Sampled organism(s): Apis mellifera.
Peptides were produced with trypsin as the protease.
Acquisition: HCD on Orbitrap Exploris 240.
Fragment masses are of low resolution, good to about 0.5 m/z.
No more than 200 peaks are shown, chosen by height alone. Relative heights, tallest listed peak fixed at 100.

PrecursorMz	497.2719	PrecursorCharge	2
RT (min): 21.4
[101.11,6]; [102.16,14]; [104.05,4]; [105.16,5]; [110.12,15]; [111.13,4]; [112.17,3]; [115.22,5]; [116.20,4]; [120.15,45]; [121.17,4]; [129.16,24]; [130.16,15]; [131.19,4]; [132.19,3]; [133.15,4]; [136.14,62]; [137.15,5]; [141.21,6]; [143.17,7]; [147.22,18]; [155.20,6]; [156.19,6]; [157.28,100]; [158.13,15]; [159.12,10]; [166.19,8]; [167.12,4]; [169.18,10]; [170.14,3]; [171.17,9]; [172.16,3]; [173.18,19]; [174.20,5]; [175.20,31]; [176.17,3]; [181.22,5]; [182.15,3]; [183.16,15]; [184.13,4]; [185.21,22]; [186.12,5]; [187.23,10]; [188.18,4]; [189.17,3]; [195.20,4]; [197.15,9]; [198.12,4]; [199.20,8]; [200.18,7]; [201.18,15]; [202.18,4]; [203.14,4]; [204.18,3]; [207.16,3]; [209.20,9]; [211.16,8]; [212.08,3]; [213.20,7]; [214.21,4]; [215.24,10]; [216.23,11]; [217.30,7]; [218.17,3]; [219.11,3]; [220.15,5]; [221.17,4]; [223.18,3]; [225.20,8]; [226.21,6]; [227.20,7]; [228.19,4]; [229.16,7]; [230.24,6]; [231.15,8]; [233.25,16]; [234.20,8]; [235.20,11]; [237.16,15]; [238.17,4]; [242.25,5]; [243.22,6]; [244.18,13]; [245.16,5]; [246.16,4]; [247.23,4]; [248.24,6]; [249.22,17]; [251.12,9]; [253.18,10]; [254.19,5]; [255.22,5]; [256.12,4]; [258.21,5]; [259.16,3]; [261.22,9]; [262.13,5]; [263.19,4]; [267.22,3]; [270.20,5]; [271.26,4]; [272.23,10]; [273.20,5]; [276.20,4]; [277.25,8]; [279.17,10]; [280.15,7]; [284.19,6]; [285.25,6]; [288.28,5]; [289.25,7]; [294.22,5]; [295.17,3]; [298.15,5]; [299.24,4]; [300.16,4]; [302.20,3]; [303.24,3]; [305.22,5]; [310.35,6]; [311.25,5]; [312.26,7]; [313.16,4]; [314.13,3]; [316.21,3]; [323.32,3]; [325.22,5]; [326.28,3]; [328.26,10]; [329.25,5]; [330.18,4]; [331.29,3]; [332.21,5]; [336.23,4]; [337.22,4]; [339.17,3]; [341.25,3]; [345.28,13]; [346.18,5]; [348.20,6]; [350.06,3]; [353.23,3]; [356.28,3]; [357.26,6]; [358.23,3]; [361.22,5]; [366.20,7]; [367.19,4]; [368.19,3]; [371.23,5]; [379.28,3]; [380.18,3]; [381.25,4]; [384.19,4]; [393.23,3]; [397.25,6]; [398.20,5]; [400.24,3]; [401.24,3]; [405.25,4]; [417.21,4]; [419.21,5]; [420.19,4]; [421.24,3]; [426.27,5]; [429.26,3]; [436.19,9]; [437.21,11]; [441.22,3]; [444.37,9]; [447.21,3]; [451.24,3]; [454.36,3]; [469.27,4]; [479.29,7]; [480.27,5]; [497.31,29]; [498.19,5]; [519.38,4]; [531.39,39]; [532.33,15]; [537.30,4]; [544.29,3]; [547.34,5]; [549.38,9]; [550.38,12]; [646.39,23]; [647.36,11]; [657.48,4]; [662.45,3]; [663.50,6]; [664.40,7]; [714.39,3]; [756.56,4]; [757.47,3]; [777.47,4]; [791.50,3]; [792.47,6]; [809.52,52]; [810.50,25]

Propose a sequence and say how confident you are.
- AIYDSVGIR (prob. 0.99)

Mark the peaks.
ion	m/z
a2	157.28
imm Y	136.14
y7	809.52
y5	531.39
y1	175.20
y7 iso1	810.50
y6	646.39
b2	185.21
y3	345.28
b5	550.38
y6 iso1	647.36
y3-NH3	328.26
y4	444.37
y2	288.28